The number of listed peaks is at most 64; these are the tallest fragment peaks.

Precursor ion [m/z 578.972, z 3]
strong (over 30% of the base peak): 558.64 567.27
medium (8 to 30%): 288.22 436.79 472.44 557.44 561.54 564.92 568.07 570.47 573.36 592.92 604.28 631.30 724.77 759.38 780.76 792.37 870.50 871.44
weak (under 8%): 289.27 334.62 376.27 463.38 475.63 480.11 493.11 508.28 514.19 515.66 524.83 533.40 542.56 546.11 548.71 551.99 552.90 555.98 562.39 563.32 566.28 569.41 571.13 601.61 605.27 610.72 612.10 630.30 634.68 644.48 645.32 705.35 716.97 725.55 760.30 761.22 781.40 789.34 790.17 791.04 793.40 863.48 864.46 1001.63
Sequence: [TMT6plex]-AQNSELASTANMLR
How sure: 90%
Close rivals: -
Elemental formula: C68[13C]4H124N21[15N]O25S; Calculated monoisotopic mass: 1733.8933 Da; Backbone bonds with an ion: 9 of 13
Assigned peaks: 288.22 (y2), 533.40 (y4), 604.28 (y5), 705.35 (y6), 792.37 (y7), 863.48 (y8), 630.30 (b4), 759.38 (b5), 436.79 (b6²⁺), 472.44 (b7²⁺), 724.77 (b12²⁺), 780.76 (b13²⁺), 557.44 (b9-H2O²⁺), 592.92 (b10-H2O²⁺), 573.36 (precursor-H2O³⁺), 605.27 (y5 13C), 760.30 (b5 13C), 793.40 (y7 13C)

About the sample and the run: The sample was obtained from Homo sapiens. Enzymatic digestion was performed using trypsin. Acquired on Orbitrap Fusion with CID. The fragment scans are low resolution (about ±0.5 m/z).